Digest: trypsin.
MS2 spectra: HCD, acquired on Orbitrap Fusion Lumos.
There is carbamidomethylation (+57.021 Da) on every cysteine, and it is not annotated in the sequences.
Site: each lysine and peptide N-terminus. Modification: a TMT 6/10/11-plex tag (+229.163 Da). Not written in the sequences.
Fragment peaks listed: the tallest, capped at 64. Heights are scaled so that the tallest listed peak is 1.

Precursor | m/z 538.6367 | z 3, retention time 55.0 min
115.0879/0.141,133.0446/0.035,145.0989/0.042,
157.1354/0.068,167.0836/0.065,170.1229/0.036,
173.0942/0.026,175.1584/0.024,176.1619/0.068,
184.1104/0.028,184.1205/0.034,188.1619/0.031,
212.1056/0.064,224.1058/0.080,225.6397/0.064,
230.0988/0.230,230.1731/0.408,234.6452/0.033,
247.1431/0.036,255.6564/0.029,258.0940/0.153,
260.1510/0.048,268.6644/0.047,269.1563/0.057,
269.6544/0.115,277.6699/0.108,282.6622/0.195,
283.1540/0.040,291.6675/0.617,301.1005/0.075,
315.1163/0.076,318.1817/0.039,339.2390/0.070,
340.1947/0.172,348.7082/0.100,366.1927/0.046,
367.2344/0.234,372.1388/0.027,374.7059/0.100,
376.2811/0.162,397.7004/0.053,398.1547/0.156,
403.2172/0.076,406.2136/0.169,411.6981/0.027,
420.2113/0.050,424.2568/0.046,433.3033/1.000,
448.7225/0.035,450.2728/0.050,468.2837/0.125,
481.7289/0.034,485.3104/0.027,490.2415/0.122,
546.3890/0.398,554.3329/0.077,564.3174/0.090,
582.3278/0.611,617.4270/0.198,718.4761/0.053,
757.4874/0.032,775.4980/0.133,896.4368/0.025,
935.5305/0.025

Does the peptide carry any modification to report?
Nope.

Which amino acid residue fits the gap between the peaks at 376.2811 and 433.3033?
With a residue mass of 57.0215, glycine (G) matches the gap of 57.0222.

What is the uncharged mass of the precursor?
1612.888 Da, where the mass equals 3 times (m/z − 1.00728).

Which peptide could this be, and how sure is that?
1. HTNPCGTALGK	99%

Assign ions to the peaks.
133.0446: Imm-C(cam), 145.0989: internal TA-CO, 173.0942: internal TA, 184.1104: internal NP-CO, 184.1205: b1(2+), 212.1056: internal NP, 225.6397: b2-H2O(2+), 230.0988: internal PC-CO, 230.1731: whole tag, 234.6452: b2(2+), 258.0940: internal PC, 282.6622: b3-H2O(2+), 283.1540: b3-NH3(2+), 291.6675: b3(2+), 315.1163: internal PCG, 339.2390: a1, 340.1947: b4(2+), 367.2344: b1, 372.1388: internal NPC, 376.2811: y1, 411.6981: b5-NH3(2+), 420.2113: b5(2+), 433.3033: y2, 448.7225: b6(2+), 450.2728: b2-H2O, 468.2837: b2, 490.2415: b7-H2O(2+), 546.3890: y3, 554.3329: a3, 564.3174: b3-H2O, 582.3278: b3, 617.4270: y4, 718.4761: y5, 757.4874: y6-H2O, 775.4980: y6, 896.4368: b6, 935.5305: y7

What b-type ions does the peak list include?
b1, b2, b3, b4, b5 and b6.

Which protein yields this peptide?
Bifunctional purine biosynthesis protein PurH (purH, B8FP05), residues 280 to 290.

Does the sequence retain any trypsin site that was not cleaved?
Missed sites: 0.

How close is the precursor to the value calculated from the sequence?
The calculated m/z is 538.6326, so the error is +7.5 ppm.